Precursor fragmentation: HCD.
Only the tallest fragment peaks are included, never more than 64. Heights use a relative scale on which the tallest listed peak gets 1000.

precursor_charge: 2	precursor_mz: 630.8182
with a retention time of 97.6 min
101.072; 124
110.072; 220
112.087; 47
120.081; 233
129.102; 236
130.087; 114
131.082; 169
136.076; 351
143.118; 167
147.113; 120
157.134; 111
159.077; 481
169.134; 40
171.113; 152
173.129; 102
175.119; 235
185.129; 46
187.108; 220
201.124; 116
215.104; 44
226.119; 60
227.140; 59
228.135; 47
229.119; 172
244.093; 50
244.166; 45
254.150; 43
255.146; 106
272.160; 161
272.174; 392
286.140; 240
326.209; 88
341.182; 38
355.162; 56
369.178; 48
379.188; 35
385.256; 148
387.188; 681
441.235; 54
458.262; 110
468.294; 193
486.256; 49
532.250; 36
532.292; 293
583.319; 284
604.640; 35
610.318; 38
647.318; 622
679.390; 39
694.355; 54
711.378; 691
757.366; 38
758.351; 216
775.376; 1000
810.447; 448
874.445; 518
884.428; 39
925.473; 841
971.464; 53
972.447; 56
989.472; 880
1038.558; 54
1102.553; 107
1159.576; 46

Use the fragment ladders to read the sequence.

The uncharged mass of the precursor at m/z 630.8182 (2+) is 1259.622 Da.

With water plus a proton (19.018) as the starting point, the y ladder from the C-terminus reads:
y1 175.119: +156.101 = R
y2 272.174: +97.055 = P
y3 385.256: +113.082 = L/I
y4 532.292: +147.036 = M(+15.99)
y5 647.318: +115.026 = D
y6 775.376: +128.058 = Q
y7 874.445: +99.069 = V
y9 1102.553: +228.108 = perhaps D + L/I, or E + V, or M + P (order unknown)
y10 1159.576: +57.023 = G
Last y -> MH+ (whole peptide): 101.05 = T

The b ladder begins at 1.007 (a proton) and is read from the N-terminus:
b2 159.077: +158.070 = perhaps A + S, or G + T (order unknown)
b3 272.160: +113.083 = L/I
b4 387.188: +115.028 = D
b5 486.256: +99.068 = V

Answer: the peptide is TGLDVQDM[Oxidation]LPR, with calculated mass 1259.618 Da. Note that the steps do not separate L from I.

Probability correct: 0.99
Matched peaks: 175.119 (y1), 272.174 (y2), 385.256 (y3), 532.292 (y4), 647.318 (y5), 775.376 (y6), 874.445 (y7), 1102.553 (y9), 1159.576 (y10), 159.077 (b2), 272.160 (b3), 387.188 (b4), 486.256 (b5), 255.146 (y2-NH3), 468.294 (y4-CH4SO), 583.319 (y5-CH4SO), 711.378 (y6-CH4SO), 757.366 (y6-H2O), 758.351 (y6-NH3), 379.188 (y6-H2O^2+), 810.447 (y7-CH4SO), 925.473 (y8-CH4SO), 1038.558 (y9-CH4SO), 254.150 (b3-H2O), 369.178 (b4-H2O), 131.082 (a2), 244.166 (a3), 458.262 (a5), 143.118 (int(GL-CO)), 171.113 (int(GL)), 187.108 (int(DV-CO)), 201.124 (int(LD-CO)), 215.104 (int(DV)), 228.135 (int(VQ)), 229.119 (int(LD)), 244.093 (int(QD)), 286.140 (int(GLD)), 101.072 (imm Q), 112.087 (imm R-NH3)